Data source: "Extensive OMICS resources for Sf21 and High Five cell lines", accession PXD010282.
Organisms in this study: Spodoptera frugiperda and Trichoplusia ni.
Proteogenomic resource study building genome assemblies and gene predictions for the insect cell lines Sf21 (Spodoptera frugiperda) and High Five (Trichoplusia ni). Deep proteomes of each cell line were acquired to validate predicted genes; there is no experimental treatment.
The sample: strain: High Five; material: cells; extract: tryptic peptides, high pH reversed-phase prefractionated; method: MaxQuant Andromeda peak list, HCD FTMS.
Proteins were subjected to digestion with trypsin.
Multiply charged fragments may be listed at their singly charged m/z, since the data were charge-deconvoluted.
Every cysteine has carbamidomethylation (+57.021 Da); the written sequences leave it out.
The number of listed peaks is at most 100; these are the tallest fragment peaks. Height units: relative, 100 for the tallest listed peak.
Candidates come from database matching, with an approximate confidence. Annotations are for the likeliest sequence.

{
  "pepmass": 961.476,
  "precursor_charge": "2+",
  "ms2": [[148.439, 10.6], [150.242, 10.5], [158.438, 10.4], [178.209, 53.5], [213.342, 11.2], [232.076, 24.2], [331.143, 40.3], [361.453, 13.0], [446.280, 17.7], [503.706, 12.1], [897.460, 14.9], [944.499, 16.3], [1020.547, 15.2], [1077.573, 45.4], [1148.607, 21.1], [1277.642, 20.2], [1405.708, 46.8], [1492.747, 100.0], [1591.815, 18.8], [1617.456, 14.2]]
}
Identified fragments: 446.280 -> y4+; 1020.547 -> y10+; 1077.573 -> y11+ +G; 1148.607 -> y12+ +A; 1277.642 -> y13+ +E; 1405.708 -> y15+ +GA; 1492.747 -> y16+ +S; 1591.815 -> y17+ +V; 232.076 -> b2+ +AC; 331.143 -> b3+ +V
Candidate: ACVVSGAEAGAAVFADAVTR [strong, 90%]
Mods: only the fixed ones
Intensity explained: 68%
Cleavages seen: 9 of 19
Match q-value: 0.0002
Order not fixed by the main ion series: A1-C2, G6-A7, A11-D16, A17-R20